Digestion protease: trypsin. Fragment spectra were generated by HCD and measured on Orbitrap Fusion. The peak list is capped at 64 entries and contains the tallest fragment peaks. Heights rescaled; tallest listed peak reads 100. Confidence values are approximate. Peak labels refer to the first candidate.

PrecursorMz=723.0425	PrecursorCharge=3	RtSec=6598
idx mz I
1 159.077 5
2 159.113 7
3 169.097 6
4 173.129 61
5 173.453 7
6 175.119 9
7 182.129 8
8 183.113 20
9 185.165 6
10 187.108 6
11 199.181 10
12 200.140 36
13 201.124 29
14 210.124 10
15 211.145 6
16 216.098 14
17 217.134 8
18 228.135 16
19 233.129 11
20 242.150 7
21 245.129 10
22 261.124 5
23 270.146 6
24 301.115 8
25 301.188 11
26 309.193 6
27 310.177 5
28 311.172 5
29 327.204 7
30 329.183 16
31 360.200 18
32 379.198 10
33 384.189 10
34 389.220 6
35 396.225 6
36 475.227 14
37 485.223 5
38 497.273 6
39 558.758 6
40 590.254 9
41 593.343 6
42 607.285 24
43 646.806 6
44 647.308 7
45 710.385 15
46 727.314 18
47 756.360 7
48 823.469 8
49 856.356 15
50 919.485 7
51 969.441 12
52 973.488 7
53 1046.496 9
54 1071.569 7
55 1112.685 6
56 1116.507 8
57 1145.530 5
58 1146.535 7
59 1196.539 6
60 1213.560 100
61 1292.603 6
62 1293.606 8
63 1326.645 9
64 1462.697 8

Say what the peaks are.
175.12 → y1 +R
360.20 → y3 +AN
475.23 → y4 +D
590.25 → y5 +D
727.31 → y6 +H
856.36 → y7 +E
969.44 → y8 +L
485.22 → y8++
1116.51 → y9 +F
558.76 → y9++
1213.56 → y10 +P
607.29 → y10++
1326.65 → y11 +I
228.14 → b2 +QV
327.20 → b3 +V
1196.54 → y10-NH3
210.12 → b2-H2O
309.19 → b3-H2O
310.18 → b3-NH3
396.23 → b4-H2O
710.39 → b8-H2O
823.47 → b9-H2O
200.14 → a2
159.08 → internal SA
159.11 → internal VS-CO
169.10 → internal VS-H2O
187.11 → internal VS
211.15 → internal IP
216.10 → internal SAG
217.13 → internal PF-CO
242.15 → internal AGL
245.13 → internal PF
301.12 → internal DAN
329.18 → internal SAGL

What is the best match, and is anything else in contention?
QVVSVSAGLIPFLEHDDANR (99%)